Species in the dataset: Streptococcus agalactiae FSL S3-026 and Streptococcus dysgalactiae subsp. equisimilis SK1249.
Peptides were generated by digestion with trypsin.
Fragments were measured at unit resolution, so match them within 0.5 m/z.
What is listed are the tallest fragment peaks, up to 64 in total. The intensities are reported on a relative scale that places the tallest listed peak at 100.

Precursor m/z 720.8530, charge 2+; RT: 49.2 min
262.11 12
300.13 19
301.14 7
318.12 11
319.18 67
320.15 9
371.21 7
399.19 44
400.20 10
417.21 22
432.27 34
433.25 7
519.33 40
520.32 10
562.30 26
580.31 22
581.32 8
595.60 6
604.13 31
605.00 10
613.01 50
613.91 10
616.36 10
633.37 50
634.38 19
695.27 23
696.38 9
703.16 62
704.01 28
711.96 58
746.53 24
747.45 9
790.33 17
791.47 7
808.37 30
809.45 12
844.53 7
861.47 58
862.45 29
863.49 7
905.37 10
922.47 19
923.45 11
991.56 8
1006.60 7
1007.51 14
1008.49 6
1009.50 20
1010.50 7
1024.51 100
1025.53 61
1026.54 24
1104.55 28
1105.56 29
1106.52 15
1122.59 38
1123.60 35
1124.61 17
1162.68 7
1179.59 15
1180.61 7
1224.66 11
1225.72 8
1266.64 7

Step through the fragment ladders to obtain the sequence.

Precursor m/z 720.8530 at 2+ works out to 1439.691 Da neutral mass.

Stepping through the y ions from the C-terminus, beginning from water plus a proton (19.018):
y2 262.11: +243.09 = a gap that fits D + K/Q, or E + N, or G + W, or R + S (order open)
y3 319.18: +57.07 = G
y4 432.27: +113.09 = L/I
y5 519.33: +87.06 = S
y6 633.37: +114.04 = N
y7 746.53: +113.16 = L/I
y8 861.47: +114.94 = D
y9 1024.51: +163.04 = Y
y10 1123.60: +99.09 = V
y11 1224.66: +101.06 = T
Last y ion to whole peptide (MH+): 216.04 = a gap that fits C + L/I, or D + T, or E + S (order open)

b fragments, read from the N-terminus, starting with one proton (1.007):
b? 318.12: +317.11 = a gap that fits M + W (order open)
b? 417.21: +99.09 = V
b? 580.31: +163.10 = Y
b? 695.27: +114.96 = D
b? 808.37: +113.10 = L/I
b? 922.47: +114.10 = N
b? 1009.50: +87.03 = S
b? 1122.59: +113.09 = L/I
b? 1179.59: +57.00 = G
b? 1266.64: +87.05 = S
Last b ion to MH+ minus water: 156.05 = R

These singly charged ions give only part of the sequence: [gap 216.04]TVYDLNSLGSR. L stands for leucine or isoleucine, which have the same mass.

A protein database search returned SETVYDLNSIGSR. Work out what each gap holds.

The gap of 216.04 is SE, calculated 216.075.
The whole peptide comes to 1439.689 Da, against 1439.691 measured.

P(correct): 0.99
Peak identities: y9+ = 1024.51, y3+ = 319.18, y9+ 13C = 1025.53, prec-H2O++ = 711.96, y8+ = 861.47, y6+ = 633.37, y11++ = 613.01, b4-H2O+ = 399.19, y5+ = 519.33, b10+ = 1122.59, y10+ = 1123.60, y4+ = 432.27, b7+ = 808.37, y8+ 13C = 862.45, b10-NH3+ or y10-H2O+ = 1105.56, b10-H2O+ = 1104.55, b5-H2O+ = 562.30, y7+ = 746.53, b6+ = 695.27, b4+ = 417.21, b5+ = 580.31, b9+ = 1009.50, b8+ = 922.47, b3-H2O+ = 300.13, y6+ 13C = 634.38, y10+ 13C = 1124.61, b7-H2O+ = 790.33, b11+ = 1179.59, y9-NH3+ = 1007.51, y2+ = 262.11, b7+ 13C = 809.45, b8+ 13C = 923.45, y11+ = 1224.66, b3+ = 318.12, y6-NH3+ = 616.36, y5+ 13C = 520.32, b8-NH3+ = 905.37, b4-H2O+ 13C = 400.20, y7+ 13C = 747.45, b6+ 13C = 696.38, b5+ 13C = 581.32, y11+ 13C = 1225.72, b12+ = 1266.64, b9+ 13C = 1010.50, y9-H2O+ = 1006.60, b7-H2O+ 13C = 791.47, y8-NH3+ = 844.53, y4+ 13C = 433.25, b11+ 13C = 1180.61, b11-NH3+ = 1162.68, y9-NH3+ 13C = 1008.49